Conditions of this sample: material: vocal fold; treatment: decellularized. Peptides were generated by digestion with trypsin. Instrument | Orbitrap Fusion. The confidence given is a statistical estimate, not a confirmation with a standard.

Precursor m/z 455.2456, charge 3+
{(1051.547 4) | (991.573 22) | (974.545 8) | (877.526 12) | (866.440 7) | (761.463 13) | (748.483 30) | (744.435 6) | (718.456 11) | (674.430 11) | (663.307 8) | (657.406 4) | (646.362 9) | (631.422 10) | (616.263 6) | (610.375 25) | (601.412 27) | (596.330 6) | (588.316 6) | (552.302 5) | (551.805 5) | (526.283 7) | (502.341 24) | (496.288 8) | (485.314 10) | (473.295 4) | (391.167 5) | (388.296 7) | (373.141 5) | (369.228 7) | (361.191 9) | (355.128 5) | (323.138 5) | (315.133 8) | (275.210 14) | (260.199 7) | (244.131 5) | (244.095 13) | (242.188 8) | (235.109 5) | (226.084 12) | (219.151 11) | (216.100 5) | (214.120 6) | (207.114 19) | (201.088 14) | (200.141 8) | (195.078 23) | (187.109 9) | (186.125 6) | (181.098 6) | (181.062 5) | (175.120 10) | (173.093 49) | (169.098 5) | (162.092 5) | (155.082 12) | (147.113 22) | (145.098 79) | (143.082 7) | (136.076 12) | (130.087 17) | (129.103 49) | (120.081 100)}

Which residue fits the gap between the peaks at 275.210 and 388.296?
The gap equals 113.086 and corresponds to leucine or isoleucine (L/I), which has a residue mass of 113.084.

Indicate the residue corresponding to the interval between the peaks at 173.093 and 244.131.
The distance between the peaks is 71.038, which fits the residue mass of alanine (A), 71.037.

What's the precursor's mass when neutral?
With 1.00728 as the proton mass, (m/z − 1.00728) × 3 = 1362.715 Da.

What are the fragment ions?
y1 +K = 147.11, y2 +K = 275.21, y3 +L = 388.30, y4 +N = 502.34, y5 +V = 601.41, y6 +F = 748.48, y7 +E = 877.53, y8 +N = 991.57, y8 2+ = 496.29, y10 2+ +AE = 596.33, b2 +TA = 173.09, b3 +A = 244.13, b6 +ENE = 616.26, y1-H2O = 129.10, y1-NH3 = 130.09, y4-NH3 = 485.31, y8-NH3 = 974.55, y9-H2O 2+ = 551.81, y9-NH3 2+ = 552.30, b2-H2O = 155.08, a2 = 145.10, internal AA = 143.08, internal VN-CO = 186.13, internal AE = 201.09, internal VN = 214.12, internal EN-CO = 216.10, internal EN-H2O = 226.08, internal LK = 242.19, internal EN = 244.10, internal AEN = 315.13, internal ENE-H2O = 355.13, internal FVN = 361.19, internal ENE = 373.14, internal NEF = 391.17, imm. F = 120.08

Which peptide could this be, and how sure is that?
1) TAAENEFVNLKK (99%)

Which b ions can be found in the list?
b2, b3 and b6.

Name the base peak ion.
m/z 120.081 is imm. F: the immonium ion of phenylalanine.

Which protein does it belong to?
Keratin, type II cytoskeletal 5 (A0A480JNI2), residues 271 to 282 (other genes whose proteins hold it: 17).

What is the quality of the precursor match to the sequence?
The computed m/z is 455.2454; the error is therefore +0.5 ppm.